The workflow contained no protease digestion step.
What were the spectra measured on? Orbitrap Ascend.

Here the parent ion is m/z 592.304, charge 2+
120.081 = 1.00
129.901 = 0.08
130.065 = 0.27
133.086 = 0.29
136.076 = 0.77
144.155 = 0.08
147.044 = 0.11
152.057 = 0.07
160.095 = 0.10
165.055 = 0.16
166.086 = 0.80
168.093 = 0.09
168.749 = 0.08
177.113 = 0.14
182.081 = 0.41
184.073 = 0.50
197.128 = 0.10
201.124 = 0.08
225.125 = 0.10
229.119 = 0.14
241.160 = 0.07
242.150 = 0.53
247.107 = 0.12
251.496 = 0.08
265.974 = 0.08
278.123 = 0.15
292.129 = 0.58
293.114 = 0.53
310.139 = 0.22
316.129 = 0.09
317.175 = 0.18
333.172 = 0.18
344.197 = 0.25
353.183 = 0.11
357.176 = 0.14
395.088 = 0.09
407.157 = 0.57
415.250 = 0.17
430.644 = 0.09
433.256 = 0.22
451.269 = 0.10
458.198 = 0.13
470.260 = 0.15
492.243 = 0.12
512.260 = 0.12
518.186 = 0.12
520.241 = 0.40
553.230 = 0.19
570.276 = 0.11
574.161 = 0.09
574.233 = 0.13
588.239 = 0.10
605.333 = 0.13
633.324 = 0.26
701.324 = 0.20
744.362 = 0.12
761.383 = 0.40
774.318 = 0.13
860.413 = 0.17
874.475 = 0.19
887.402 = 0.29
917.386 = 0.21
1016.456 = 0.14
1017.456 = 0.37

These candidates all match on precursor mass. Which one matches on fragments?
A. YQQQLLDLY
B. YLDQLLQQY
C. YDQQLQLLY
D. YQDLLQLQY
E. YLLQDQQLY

Option D: YQDLLQLQY.

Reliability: very high
Fragment annotation: 136.08 -> Y immonium; 182.08 -> y1; 292.13 -> b2; 293.11 -> y2-17; 310.14 -> y2; 357.18 -> internal QDL; 407.16 -> b3; 470.26 -> internal QDLL; 492.24 -> a4; 520.24 -> b4; 605.33 -> a5; 633.32 -> b5; 744.36 -> b6-17; 761.38 -> b6; 874.48 -> b7